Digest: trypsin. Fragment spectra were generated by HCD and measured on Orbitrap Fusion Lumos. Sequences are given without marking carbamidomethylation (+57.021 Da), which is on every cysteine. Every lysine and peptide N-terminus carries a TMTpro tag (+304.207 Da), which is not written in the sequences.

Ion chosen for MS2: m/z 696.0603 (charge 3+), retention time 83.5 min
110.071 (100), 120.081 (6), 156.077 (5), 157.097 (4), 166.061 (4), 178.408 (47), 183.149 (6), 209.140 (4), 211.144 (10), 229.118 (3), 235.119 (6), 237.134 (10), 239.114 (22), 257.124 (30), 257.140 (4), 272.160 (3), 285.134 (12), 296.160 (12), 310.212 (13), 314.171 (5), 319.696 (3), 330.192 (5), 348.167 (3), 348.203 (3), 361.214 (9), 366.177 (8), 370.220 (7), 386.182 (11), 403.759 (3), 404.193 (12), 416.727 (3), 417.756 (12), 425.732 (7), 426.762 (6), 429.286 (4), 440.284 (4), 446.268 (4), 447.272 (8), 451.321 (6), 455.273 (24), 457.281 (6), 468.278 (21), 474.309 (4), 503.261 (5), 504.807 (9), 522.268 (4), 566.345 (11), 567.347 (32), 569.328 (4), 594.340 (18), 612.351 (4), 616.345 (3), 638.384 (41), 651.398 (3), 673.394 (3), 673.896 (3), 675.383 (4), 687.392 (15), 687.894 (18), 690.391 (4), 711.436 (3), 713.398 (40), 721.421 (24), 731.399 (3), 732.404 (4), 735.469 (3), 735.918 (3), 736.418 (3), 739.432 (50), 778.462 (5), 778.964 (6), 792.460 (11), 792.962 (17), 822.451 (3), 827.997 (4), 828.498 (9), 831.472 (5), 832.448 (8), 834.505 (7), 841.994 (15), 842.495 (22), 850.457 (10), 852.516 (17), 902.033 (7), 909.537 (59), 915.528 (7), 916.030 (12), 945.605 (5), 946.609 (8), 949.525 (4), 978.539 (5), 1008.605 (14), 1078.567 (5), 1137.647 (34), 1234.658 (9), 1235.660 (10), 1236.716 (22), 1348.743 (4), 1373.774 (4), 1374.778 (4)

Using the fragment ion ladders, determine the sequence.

The precursor at m/z 696.0603, charge 3+, has a neutral mass of 2085.159 Da.

Reading the y ions from the C-terminus, with water plus a proton (19.018) as the start:
y2 257.124: +238.106 = a mass that would fit H + T
y3 404.193: +147.069 = F
y4 503.261: +99.068 = V
y5 616.345: +113.084 = L/I
y6 713.398: +97.053 = P
y7 850.457: +137.059 = H
y8 949.525: +99.068 = V
y9 1078.567: +129.042 = E
y? 1234.658: +156.091 = a mass that would fit R, or G + V
From: last y ion; to: whole peptide (MH+); difference: 851.51 = an unassigned stretch

Starting from a proton (1.007), the b series reads from the N-terminus:
b1 468.278: +467.271 = Y with the terminal +304.21
b2 567.347: +99.069 = V
b3 638.384: +71.037 = A
b4 739.432: +101.048 = T
b5 852.516: +113.084 = L/I
b6 909.537: +57.021 = G
b7 1008.605: +99.068 = V
b8 1137.647: +129.042 = E
b9 1236.716: +99.069 = V
b10 1373.774: +137.058 = H

Together the steps give YVATLGVEVHPLVF{238.106}, with each open stretch written as its mass. Any L could be I.

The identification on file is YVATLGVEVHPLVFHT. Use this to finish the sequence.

238.106 = HT (calculated 238.107)
The whole peptide comes to 2085.158 Da, against 2085.159 measured.

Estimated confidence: very strong, 99%
Ions assigned: 110.071 = imm(H), 120.081 = imm(F), 157.097 = GV internal, 183.149 = PL-CO internal, 209.140 = VH-CO internal, 211.144 = PL internal, 229.118 = VE internal, 235.119 = HP internal, 237.134 = VH internal, 239.114 = y2-H2O, 257.124 = y2, 257.140 = FH-CO internal, 272.160 = VAT internal, 285.134 = FH internal, 310.212 = PLV internal, 348.167 = EVH-H2O internal, 348.203 = HPL internal, 366.177 = EVH internal, 386.182 = y3-H2O, 404.193 = y3, 416.727 = y7-H2O(2+), 425.732 = y7(2+), 440.284 = a1, 447.272 = VHPL internal, 457.281 = PLVF internal, 468.278 = b1, 503.261 = y4, 567.347 = b2, 594.340 = PLVFH internal, 616.345 = y5, 638.384 = b3, 687.392 = b10(2+), 687.894 = b10(2+)+i, 690.391 = parent-NH3(3+), 711.436 = a4, 713.398 = y6, 721.421 = b4-H2O, 735.918 = b11(2+), 736.418 = b11(2+)+i, 739.432 = b4, 792.460 = b12(2+), 792.962 = b12(2+)+i, 832.448 = y7-H2O, 834.505 = b5-H2O, 841.994 = b13(2+), 842.495 = b13(2+)+i, 850.457 = y7, 852.516 = b5, 909.537 = b6, 915.528 = b14(2+), 916.030 = b14(2+)+i, 949.525 = y8, 1008.605 = b7, 1078.567 = y9, 1137.647 = b8, 1234.658 = y11, 1235.660 = y11+i, 1236.716 = b9, 1373.774 = b10, 1374.778 = b10+i